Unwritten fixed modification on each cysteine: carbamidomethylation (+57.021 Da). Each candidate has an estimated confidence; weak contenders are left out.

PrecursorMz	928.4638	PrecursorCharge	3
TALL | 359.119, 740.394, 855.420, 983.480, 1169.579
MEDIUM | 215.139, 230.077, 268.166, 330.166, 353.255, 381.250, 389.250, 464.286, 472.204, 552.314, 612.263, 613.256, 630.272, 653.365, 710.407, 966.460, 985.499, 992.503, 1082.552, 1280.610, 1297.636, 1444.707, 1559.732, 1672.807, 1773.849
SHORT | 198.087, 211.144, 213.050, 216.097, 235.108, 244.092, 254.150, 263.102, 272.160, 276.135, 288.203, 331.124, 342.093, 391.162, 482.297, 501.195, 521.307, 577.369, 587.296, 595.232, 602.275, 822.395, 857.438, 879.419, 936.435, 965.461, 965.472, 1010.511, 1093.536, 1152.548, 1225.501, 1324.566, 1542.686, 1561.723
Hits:
* NDELGTPLGITIDFQSVQDSTYTLR - confident
Chemical formula: C121H191N31O44
Calculated monoisotopic mass: 2782.3661 Da
Precursor mass error: +1.2 ppm
Bond coverage: 18 of 24
Neutral mass: 2782.370 Da
Order not shown by the fragments: N1-D2, G5-T6, P7-I10, L24-R25
Peaks accounted for: 983.480 (y8); 1169.579 (y10); 855.420 (y7); 740.394 (y6); 359.119 (b3); 1082.552 (y9); 230.077 (b2); 1559.732 (y13); 389.250 (y3); 552.314 (y4); 1297.636 (y11); 330.166 (int(TID)); 1444.707 (y12); 630.272 (b6); 268.166 (int(PLG)); 992.503 (b10-H2O); 1773.849 (y15); 612.263 (b6-H2O); 215.139 (int(IT)); 472.204 (b4); 381.250 (int(PLGI)); 1280.610 (y11-NH3); 653.365 (y5); 966.460 (y8-NH3); 1672.807 (y14); 288.203 (y2); 879.419 (b9-H2O); 1010.511 (b10); 254.150 (int(LGT-H2O)); 235.108 (int(DF-CO)); 482.297 (int(PLGIT)); 276.135 (int(FQ)); 822.395 (b8-H2O); 965.472 (y8-H2O); 331.124 (a3); 342.093 (b3-NH3); 263.102 (int(DF)); 1152.548 (y10-NH3); 272.160 (int(LGT)); 391.162 (int(DFQ)); 213.050 (b2-NH3); 211.144 (int(PL)); 216.097 (int(QS)); 198.087 (int(QS-H2O)); 602.275 (a6); 244.092 (int(QD))

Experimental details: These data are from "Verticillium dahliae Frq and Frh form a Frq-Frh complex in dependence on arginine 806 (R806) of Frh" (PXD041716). In terms of species, the sample is from Verticillium dahliae JR2. Experimental condition: strain: JR2; material: mycelium; medium: simulated xylem medium; time: 2 days; extract: GFP pull-down eluate. Protease used: trypsin. MS used: Q Exactive HF. The peak lists were processed by MaxQuant, which moves fragments of known charge to their 1+ m/z.